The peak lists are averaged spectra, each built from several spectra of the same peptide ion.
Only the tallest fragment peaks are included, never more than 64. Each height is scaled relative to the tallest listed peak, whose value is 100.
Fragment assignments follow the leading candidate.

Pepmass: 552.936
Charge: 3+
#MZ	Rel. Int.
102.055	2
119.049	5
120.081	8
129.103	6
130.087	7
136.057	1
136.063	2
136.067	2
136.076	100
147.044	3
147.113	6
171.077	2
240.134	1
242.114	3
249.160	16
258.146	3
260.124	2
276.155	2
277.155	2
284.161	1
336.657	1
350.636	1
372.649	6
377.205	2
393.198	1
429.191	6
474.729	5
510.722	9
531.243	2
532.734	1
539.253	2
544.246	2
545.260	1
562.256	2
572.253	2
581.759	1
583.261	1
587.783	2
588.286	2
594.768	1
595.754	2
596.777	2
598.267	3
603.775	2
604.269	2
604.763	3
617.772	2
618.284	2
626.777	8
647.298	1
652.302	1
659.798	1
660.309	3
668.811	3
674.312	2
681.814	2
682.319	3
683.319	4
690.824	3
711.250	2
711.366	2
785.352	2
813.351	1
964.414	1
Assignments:
mz,ion
147.113,y1+
276.155,y2+
377.205,y3+
596.777,y10++
647.298,y11++
690.824,y12++
277.155,b2+
129.103,y1-H2O+
130.087,y1-NH3+
258.146,y2-H2O+
587.783,y10-H2O++
588.286,y10-NH3++
681.814,y12-H2O++
682.319,y12-NH3++
249.160,a2+
242.114,int STA-H2O
260.124,int STA
102.055,immonium E
120.081,immonium F
136.076,immonium Y
Top hit: YLSTALFADLFTEK, carrying a potassium ion in place of a proton (+37.956 Da) at an undetermined site
ID confidence: good, 90%
Source protein: Cysteine synthase A (cysK, P0ABK5)
Taxon: Escherichia coli

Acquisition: The sample was obtained from Escherichia coli. How were the ions fragmented? By HCD.